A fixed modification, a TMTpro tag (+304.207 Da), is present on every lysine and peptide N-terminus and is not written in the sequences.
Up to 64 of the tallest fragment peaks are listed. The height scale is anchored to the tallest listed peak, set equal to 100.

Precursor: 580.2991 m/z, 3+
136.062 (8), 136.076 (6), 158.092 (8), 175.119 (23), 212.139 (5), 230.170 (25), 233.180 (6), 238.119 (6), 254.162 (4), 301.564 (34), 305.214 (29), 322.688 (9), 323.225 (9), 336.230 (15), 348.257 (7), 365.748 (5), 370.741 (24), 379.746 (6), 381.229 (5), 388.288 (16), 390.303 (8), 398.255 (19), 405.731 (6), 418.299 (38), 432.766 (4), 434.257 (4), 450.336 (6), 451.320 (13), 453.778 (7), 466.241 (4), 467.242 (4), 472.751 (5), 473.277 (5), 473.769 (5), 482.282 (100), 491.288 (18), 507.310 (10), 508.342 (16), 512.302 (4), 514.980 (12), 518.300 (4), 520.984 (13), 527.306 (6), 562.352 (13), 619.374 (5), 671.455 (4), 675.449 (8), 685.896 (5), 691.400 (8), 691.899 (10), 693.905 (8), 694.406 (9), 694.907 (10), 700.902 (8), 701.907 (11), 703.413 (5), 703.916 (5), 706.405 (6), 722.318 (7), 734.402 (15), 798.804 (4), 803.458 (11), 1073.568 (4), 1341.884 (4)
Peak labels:
451.320,y_1 +K
508.342,y_2 +G
418.299,b_1 +L
671.455,b_3 +PR
336.230,b_3++
619.374,y_3-H2O
706.405,y_4-H3PO4
803.458,y_5-H3PO4
370.741,b_4-H3PO4++
390.303,a_1
305.214,intact tag
Best hit: LPRS[+79.9663]PS[+79.9663]EGK 99%
Modified residues: phosphorylation on S4 and phosphorylation on S6
Monoisotopic mass: 1737.8713 Da
Precursor mass error: +2.4 ppm
Matched intensity: 23%
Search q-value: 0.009
Taxon: Mus musculus
Observed mass: 1737.875 Da
Stretches of unproven order: P2-R3, S4-E7

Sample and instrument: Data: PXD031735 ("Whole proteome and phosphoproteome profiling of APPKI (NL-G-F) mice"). The sample comes from Mus musculus. Recorded for this sample: material: brain. The digesting enzyme was trypsin. Run on Q Exactive HF, fragmented with HCD.